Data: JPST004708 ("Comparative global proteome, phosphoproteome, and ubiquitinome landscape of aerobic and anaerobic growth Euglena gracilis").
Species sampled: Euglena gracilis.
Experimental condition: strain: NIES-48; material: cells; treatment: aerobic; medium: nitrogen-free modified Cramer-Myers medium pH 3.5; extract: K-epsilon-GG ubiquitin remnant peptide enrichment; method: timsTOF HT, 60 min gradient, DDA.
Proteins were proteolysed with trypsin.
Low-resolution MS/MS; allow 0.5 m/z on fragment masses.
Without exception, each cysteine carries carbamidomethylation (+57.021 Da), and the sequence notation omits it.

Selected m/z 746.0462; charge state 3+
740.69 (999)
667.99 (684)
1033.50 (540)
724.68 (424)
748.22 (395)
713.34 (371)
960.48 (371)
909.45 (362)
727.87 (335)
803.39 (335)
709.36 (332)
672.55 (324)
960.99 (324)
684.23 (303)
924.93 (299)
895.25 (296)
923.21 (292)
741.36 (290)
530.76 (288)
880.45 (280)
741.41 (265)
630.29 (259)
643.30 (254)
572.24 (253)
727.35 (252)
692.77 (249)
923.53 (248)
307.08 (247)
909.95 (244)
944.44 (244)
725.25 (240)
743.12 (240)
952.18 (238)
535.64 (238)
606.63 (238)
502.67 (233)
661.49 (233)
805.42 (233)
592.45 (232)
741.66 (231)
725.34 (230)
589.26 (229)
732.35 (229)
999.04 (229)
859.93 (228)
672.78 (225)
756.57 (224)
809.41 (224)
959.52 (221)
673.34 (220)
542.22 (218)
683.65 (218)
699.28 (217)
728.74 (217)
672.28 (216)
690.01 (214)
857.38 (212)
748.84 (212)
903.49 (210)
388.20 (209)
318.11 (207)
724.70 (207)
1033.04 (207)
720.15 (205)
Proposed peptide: GLM(ox)TTIHAYTATQKTVDGPSK
Match confidence: high
Alternative assignments: nothing close
Modifications: oxidation on M3
Chemical formula: C96H158N26O33S
Share of listed intensity explained: 14%
Bond coverage: 6 of 20
Order taken from the database: G1-L2, T5-A11, Q13-D17, G18-K21
Fragment annotation: y19++ 1033.50; y18++ 960.48; y17++ 909.45; b17++ 924.93; y10++ 530.76; y9 959.52; y4 388.20; b3 318.11